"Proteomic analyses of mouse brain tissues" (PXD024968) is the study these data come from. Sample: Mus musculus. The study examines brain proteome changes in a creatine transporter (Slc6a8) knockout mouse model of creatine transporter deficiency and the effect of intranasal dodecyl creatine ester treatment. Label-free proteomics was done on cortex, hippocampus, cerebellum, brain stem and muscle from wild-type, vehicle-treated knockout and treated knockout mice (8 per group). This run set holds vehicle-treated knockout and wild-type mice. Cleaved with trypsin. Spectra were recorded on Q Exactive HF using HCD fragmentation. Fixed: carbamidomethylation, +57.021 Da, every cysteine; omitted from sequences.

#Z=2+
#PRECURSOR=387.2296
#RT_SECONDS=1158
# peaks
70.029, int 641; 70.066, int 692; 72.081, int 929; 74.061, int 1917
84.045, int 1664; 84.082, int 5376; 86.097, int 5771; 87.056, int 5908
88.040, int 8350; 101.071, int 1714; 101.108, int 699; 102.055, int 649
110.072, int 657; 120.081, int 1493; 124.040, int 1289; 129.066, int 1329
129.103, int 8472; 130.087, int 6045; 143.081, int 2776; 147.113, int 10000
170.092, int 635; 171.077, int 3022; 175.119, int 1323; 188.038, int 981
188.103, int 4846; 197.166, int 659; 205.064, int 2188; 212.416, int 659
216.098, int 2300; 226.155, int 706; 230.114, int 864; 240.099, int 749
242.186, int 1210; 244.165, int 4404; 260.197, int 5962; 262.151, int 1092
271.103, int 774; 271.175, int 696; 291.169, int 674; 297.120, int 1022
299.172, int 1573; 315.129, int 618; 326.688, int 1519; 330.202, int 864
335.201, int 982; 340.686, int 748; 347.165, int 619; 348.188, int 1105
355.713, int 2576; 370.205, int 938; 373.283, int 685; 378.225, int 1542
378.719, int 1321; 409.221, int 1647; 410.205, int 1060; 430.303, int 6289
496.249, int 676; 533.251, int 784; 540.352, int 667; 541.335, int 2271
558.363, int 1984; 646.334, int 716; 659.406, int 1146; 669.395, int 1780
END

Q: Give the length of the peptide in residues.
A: Length: 7 residues.

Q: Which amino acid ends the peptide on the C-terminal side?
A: That is lysine (K).

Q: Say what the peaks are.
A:
147.113 y1 +K
260.197 y2 +L
373.283 y3 +I
430.303 y4 +G
558.363 y5 +Q
659.406 y6 +T
216.098 b2 +NT
129.103 y1-H2O
130.087 y1-NH3
242.186 y2-H2O
541.335 y5-NH3
271.175 y5-NH3²⁺
496.249 b5-H2O
87.056 a1
188.103 a2
378.225 p-H2O²⁺
378.719 p-NH3²⁺
230.114 internal-TQ
299.172 internal-QGI
74.061 immonium T
84.045 immonium Q-NH3
84.082 immonium K-NH3
86.097 immonium L/I
101.071 immonium Q
101.108 immonium K

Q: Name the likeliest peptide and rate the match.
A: {"NTQGILK": 0.99}

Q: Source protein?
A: Myosin-2 (Myh2, G3UW82), residues 1652 to 1658 (other genes whose proteins hold it: 2).

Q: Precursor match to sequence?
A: Referenced to the computed m/z of 387.2294, the error is +0.4 ppm.